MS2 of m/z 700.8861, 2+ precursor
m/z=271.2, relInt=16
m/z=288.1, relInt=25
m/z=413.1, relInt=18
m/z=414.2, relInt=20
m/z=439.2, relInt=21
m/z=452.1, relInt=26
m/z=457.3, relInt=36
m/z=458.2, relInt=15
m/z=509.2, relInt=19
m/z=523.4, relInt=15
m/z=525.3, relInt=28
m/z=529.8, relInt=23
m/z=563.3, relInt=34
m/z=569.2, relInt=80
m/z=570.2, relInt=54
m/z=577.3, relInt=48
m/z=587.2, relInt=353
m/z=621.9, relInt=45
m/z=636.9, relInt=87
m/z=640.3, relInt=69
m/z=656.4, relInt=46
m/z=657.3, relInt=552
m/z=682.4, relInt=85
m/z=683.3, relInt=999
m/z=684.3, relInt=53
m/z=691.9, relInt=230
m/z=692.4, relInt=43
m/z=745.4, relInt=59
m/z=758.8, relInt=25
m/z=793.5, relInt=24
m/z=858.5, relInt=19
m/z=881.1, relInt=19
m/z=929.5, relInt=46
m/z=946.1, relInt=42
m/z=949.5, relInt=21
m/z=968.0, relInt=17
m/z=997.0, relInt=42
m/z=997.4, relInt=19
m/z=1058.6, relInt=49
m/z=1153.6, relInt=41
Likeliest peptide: SAAIEAIHRGFTK, probability 99%
Error: +0.3 ppm | Bond coverage: 8 of 12 | Species: Acidithiobacillus caldus | Observed mass: 1399.758 Da | Order not fixed by the main ion series: A3-I4, G10-K13
Interpreted peaks: 745.4 y_6 | 858.5 y_7 | 929.5 y_8 | 1058.6 y_9 | 529.8 y_9^2 | 621.9 y_11^2 | 657.3 y_12^2 | 656.4 b_7 | 793.5 b_8 | 949.5 b_9 | 525.3 b_6-H2O | 691.9 prec-H2O^2

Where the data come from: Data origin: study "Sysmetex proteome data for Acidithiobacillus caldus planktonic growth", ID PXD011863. Origin (species): Acidithiobacillus caldus. Part of a biomining project studying planktonic and mineral-attached (biofilm) cells of acidophilic bacteria during chalcopyrite bioleaching, alone or in combinations and inoculation orders. This dataset holds proteomes of planktonic Acidithiobacillus caldus cells. Sample details: material: planktonic cells. The sample was digested using trypsin. MS/MS acquired on LTQ Orbitrap Elite. The fragment scans are low resolution (about ±0.5 m/z).